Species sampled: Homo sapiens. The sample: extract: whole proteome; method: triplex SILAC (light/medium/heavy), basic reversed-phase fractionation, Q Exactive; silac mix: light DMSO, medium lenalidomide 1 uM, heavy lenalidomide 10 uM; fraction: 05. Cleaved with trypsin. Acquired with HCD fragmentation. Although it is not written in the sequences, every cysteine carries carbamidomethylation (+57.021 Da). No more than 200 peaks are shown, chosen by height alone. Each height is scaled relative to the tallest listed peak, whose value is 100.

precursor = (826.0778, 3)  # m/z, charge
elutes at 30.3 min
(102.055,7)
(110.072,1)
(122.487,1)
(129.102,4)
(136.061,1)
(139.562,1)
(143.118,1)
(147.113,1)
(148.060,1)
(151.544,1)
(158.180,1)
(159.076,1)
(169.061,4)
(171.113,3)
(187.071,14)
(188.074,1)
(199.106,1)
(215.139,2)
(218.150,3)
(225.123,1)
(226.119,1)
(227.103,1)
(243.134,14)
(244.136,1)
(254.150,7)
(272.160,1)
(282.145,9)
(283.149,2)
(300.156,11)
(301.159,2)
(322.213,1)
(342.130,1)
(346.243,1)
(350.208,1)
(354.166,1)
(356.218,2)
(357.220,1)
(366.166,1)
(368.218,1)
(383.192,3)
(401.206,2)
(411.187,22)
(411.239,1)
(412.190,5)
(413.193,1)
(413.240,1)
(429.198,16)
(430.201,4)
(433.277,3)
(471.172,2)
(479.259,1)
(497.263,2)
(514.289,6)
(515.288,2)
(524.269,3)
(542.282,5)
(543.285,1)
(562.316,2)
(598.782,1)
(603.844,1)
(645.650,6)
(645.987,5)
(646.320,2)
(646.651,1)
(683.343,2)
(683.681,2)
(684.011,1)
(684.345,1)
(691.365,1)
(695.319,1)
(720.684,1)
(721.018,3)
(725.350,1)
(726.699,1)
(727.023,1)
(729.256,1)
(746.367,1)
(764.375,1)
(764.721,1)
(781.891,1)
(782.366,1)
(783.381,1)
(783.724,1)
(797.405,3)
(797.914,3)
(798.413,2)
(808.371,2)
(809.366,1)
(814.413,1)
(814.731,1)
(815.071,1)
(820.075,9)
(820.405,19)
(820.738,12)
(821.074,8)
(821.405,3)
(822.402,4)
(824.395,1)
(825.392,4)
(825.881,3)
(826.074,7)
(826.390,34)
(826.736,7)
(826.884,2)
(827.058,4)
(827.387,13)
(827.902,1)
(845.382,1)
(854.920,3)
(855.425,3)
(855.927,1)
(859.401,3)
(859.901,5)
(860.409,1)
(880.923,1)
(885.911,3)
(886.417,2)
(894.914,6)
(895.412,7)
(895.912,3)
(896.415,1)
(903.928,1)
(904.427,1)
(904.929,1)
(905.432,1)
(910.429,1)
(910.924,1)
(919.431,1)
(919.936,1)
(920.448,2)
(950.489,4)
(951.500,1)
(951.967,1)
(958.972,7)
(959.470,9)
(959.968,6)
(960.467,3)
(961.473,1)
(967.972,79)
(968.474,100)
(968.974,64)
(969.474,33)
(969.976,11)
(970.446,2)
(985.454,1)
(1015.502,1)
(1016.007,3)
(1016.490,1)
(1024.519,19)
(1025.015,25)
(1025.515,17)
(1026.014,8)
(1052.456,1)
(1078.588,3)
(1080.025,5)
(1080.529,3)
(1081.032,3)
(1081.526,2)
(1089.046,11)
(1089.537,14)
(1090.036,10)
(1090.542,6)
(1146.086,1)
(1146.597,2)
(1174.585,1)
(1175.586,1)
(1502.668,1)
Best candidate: EGLELPEDEEEKKKMEESKAK
Confidence in the match: confident
Modifications: none
Chemical formula: C104H174N26O41S
Theoretical neutral mass: 2475.2051 Da
Mass error: +2.6 ppm
Backbone bonds with an ion: 17 of 20
Source protein: Heat shock protein HSP 90-beta (HSP90AB1, P08238)
Observed mass: 2475.212 Da
Fragment annotation:
m/z 102.055: a1
m/z 129.102: y1-H2O
m/z 143.118: int GL-CO
m/z 147.113: y1
m/z 159.076: a2
m/z 169.061: b2-H2O
m/z 171.113: int GL
m/z 187.071: b2
m/z 188.074: b2 isotope
m/z 199.106: int PE-CO
m/z 215.139: int LE-CO
m/z 218.150: y2
m/z 225.123: int LE-H2O
m/z 227.103: int PE
m/z 243.134: int LE
m/z 244.136: int LE isotope
m/z 272.160: a3
m/z 282.145: b3-H2O
m/z 283.149: b3-H2O isotope
m/z 300.156: b3
m/z 301.159: b3 isotope
m/z 342.130: int PED
m/z 346.243: y3
m/z 356.218: int LEL
m/z 357.220: int LEL isotope
m/z 411.187: b4-H2O
m/z 412.190: b4-H2O isotope
m/z 413.193: b4-H2O 2nd isotope
m/z 413.240: int GLEL
m/z 429.198: b4
m/z 430.201: b4 isotope
m/z 433.277: y4
m/z 471.172: int PEDE
m/z 514.289: a5
m/z 515.288: a5 isotope
m/z 524.269: b5-H2O
m/z 542.282: b5
m/z 543.285: b5 isotope
m/z 562.316: y5
m/z 603.844: y10++
m/z 691.365: y6
m/z 729.256: int PEDEEE
m/z 797.405: y13++
m/z 820.075: prec-H2O+++
m/z 820.405: prec-NH3+++
m/z 820.738: prec-NH3+++ isotope
m/z 821.074: prec-NH3+++ 2nd isotope
m/z 821.405: prec-NH3+++ 3rd isotope
m/z 822.402: y7
m/z 826.074: prec+++
m/z 827.902: b14++
m/z 854.920: y14++
m/z 855.425: y14++ isotope
m/z 855.927: y14++ 2nd isotope
m/z 910.429: y15-H2O++
m/z 910.924: y15-H2O++ isotope
m/z 919.431: y15++
m/z 919.936: y15++ isotope
m/z 950.489: y8
m/z 951.500: y8 isotope
m/z 958.972: y16-H2O++
m/z 959.470: y16-NH3++
m/z 959.968: y16-NH3++ isotope
m/z 960.467: y16-NH3++ 2nd isotope
m/z 967.972: y16++
m/z 968.474: y16++ isotope
m/z 968.974: y16++ 2nd isotope
m/z 969.474: y16++ 3rd isotope
m/z 1015.502: y17-H2O++
m/z 1016.007: y17-NH3++
m/z 1024.519: y17++
m/z 1025.015: y17++ isotope
m/z 1025.515: y17++ 2nd isotope
m/z 1026.014: y17++ 3rd isotope
m/z 1078.588: y9
m/z 1080.025: y18-H2O++
m/z 1080.529: y18-H2O++ isotope
m/z 1081.032: y18-H2O++ 2nd isotope
m/z 1081.526: y18-H2O++ 3rd isotope
m/z 1089.046: y18++